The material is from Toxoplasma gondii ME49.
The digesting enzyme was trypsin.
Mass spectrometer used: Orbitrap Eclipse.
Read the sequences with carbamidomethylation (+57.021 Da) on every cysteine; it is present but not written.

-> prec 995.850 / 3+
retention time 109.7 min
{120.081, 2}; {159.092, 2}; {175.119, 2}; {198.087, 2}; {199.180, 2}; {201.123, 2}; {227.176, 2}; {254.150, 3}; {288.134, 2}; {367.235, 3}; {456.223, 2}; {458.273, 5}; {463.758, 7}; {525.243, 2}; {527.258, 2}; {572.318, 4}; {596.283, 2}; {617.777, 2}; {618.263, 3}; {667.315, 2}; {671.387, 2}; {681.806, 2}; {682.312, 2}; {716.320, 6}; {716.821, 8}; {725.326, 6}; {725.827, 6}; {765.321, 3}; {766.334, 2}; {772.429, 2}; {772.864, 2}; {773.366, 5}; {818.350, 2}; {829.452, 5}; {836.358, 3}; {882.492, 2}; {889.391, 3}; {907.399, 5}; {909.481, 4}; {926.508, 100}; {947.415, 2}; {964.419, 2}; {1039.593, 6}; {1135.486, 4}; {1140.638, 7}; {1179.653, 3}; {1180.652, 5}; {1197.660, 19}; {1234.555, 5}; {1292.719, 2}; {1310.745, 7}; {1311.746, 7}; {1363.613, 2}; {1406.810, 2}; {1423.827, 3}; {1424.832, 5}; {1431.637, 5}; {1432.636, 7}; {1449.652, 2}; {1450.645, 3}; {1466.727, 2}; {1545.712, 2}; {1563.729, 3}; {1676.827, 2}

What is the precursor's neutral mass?
It is 2984.528 Da, since (m/z − 1.00728) × 3 gives that value.

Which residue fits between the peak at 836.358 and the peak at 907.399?
The distance between the peaks is 71.041, which fits the residue mass of alanine (A), 71.037.

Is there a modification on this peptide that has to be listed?
None to report.

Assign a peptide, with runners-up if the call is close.
WTSQDFAAGGGGVQSILIGTLPGTVNPVSR - secure

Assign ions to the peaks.
y(1) at 175.119 | y(4) at 458.273 | y(5) at 572.318 | y(6) at 671.387 | y(7) at 772.429 | y(8) at 829.452 | y(9) at 926.508 | y(9)^2 at 463.758 | y(10) at 1039.593 | y(11) at 1140.638 | y(12) at 1197.660 | y(13) at 1310.745 | y(14) at 1423.827 | b(2) at 288.134 | b(6) at 765.321 | b(7) at 836.358 | b(8) at 907.399 | b(9) at 964.419 | b(12) at 1135.486 | b(13) at 1234.555 | b(15) at 1449.652 | y(9)-NH3 at 909.481 | y(12)-H2O at 1179.653 | y(13)-H2O at 1292.719 | y(14)-NH3 at 1406.810 | b(7)-H2O at 818.350 | b(8)-H2O at 889.391 | b(15)-H2O at 1431.637 | b(15)-NH3 at 1432.636 | b(16)-NH3 at 1545.712 | internal IL-CO at 199.180 | internal SI at 201.123 | internal IL at 227.176 | immonium F at 120.081 | immonium W at 159.092 | y(12)-H2O+i at 1180.652 | y(13)+i at 1311.746 | b(15)+i at 1450.645